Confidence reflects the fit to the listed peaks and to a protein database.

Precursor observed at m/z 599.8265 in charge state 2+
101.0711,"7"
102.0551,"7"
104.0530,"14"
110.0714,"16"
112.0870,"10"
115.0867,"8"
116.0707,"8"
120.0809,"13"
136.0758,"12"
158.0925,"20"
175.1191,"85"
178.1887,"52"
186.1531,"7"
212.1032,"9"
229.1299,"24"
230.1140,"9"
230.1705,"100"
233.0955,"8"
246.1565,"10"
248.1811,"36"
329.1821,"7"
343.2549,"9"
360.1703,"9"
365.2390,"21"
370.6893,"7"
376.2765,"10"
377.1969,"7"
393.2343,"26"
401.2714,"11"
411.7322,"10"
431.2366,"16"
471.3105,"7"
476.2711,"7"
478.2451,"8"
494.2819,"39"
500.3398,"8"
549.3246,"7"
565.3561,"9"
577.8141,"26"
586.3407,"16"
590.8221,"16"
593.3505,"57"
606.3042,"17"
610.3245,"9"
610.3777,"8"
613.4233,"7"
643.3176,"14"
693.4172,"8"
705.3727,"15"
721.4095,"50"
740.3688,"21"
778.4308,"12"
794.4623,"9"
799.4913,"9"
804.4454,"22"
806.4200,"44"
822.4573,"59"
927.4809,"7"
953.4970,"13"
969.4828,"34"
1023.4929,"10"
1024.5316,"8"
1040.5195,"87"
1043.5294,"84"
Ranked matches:
1. [+229.1629]-YTVQTMAR (confidence 0.99)
Modifications: a TMT 6/10/11-plex tag on the N-terminus
Chemical formula: C49[13C]4H88N13[15N]O15S
Monoisotopic mass: 1197.6379 Da
Precursor mass error: +0.5 ppm
Bond coverage: 7 of 7
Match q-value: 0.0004
Precursor neutral mass: 1197.638 Da
Stretches of unproven order: none
Ions assigned: imm(Q) at 101.0711, imm(M) at 104.0530, imm(R-NH3) at 112.0870, imm(Y) at 136.0758, y1-NH3 at 158.0925, y1 at 175.1191, int. QT-H2O at 212.1032, y2-NH3 at 229.1299, int. QT at 230.1140, whole tag at 230.1705, int. TM at 233.0955, y2 at 246.1565, int. TVQ at 329.1821, y3-NH3 at 360.1703, a1 at 365.2390, y3 at 377.1969, b1 at 393.2343, b2-H2O at 476.2711, y4 at 478.2451, b2 at 494.2819, a3 at 565.3561, prec-H2O(2+) at 590.8221, b3 at 593.3505, y5 at 606.3042, a4 at 693.4172, y6 at 705.3727, b4 at 721.4095, a5 at 794.4623, b5-H2O at 804.4454, y7 at 806.4200, b5 at 822.4573, b6 at 953.4970, b7 at 1024.5316

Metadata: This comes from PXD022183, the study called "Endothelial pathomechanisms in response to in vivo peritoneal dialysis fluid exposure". Organism: Homo sapiens. Protease used: trypsin. The measurements used Q Exactive as the mass spectrometer and HCD for fragmentation.